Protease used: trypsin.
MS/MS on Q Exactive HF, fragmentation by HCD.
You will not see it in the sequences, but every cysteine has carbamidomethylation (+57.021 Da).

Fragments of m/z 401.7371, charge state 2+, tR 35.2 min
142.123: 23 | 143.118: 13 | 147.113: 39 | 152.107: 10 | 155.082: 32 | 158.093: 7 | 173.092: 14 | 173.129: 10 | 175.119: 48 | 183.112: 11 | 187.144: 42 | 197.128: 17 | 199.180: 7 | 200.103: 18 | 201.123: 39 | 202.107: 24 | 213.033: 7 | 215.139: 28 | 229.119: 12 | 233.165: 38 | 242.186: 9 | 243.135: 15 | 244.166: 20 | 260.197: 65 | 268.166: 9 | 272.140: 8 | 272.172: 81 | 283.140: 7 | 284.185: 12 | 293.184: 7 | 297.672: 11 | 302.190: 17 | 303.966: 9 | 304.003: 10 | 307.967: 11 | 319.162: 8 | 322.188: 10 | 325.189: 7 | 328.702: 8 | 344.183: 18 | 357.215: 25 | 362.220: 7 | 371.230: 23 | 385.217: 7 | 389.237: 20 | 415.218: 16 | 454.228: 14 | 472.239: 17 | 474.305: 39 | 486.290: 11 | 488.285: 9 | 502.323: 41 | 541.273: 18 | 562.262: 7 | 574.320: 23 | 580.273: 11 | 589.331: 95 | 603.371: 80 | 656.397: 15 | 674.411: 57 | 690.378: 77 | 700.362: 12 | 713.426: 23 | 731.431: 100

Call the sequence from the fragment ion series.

Converting the precursor at m/z 401.7371 (2+) to neutral mass gives 801.460 Da.

y ions read from the C-terminal end; the starting point is water plus a proton (19.018):
y1 147.113: +128.095 = K
y2 260.197: +113.084 = L/I
y3 389.237: +129.040 = E
y4 502.323: +113.086 = L/I
y5 603.371: +101.048 = T
y6 674.411: +71.040 = A
y7 731.431: +57.020 = G
Subtracting the last y ion from MH+: 71.04 = A

Match: AGATLEIK, calculated mass 801.460 Da. Telling L from I takes more than these masses.

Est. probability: 0.99
Peak identities: 147.113 (y1), 200.103 (b3), 242.186 (y2-H2O), 260.197 (y2), 283.140 (b4-H2O), 293.184 (y5-H2O²⁺), 302.190 (y5²⁺), 328.702 (y6-H2O²⁺), 344.183 (TLE internal), 357.215 (y7-H2O²⁺), 371.230 (y3-H2O), 389.237 (y3), 415.218 (ATLE internal), 502.323 (y4), 603.371 (y5), 656.397 (y6-H2O), 674.411 (y6), 713.426 (y7-H2O), 731.431 (y7)